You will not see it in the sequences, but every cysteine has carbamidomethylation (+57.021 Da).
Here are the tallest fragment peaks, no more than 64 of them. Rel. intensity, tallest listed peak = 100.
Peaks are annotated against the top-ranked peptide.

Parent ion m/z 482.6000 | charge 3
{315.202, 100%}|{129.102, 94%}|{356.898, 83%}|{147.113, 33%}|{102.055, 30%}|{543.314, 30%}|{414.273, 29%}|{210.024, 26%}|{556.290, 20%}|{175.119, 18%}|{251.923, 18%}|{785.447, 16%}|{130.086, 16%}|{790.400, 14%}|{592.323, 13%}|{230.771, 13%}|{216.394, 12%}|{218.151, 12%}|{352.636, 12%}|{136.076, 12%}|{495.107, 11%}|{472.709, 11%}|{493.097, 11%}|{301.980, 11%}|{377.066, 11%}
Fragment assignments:
147.113	y1 +K
218.151	y2 +A
315.202	y3 +P
414.273	y4 +V
543.314	y5 +E
785.447	y7 +EI
790.400	b8
129.102	y1-H2O
130.086	y1-NH3
102.055	E immonium
Proposed peptide: TKLGSSSEIEVPAK (99%)
Chemical formula: C62H108N16O23
Theoretical neutral mass: 1444.7773 Da
Precursor error: +0.6 ppm
Matched intensity: 57%
Backbone bonds with an ion: 7 of 13
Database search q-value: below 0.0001
Organism: Homo sapiens
Precursor neutral mass: 1444.778 Da
Order not shown by the fragments: T1-S7

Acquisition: The study covers Homo sapiens and Mus musculus. Proteolysis: trypsin. The instrument was Q Exactive.